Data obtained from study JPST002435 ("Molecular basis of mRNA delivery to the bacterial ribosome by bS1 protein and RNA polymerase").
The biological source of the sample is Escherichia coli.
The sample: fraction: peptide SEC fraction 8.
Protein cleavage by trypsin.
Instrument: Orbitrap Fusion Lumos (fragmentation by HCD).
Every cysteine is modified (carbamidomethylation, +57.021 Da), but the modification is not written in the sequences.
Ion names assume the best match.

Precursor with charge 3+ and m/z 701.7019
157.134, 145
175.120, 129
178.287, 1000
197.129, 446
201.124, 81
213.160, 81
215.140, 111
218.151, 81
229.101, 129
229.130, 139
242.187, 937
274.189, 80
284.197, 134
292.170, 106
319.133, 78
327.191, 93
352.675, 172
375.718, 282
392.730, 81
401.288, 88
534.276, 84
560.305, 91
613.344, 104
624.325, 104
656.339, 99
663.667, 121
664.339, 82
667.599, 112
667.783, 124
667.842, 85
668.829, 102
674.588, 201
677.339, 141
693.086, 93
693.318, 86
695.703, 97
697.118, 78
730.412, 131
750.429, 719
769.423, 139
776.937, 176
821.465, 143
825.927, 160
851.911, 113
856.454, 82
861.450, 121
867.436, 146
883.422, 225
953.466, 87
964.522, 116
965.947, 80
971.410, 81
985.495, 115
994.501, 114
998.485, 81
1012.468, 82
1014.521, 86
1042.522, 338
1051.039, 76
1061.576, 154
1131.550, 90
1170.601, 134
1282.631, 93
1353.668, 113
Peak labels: none
Likeliest peptide: no reliable match
Measured neutral mass: 2102.084 Da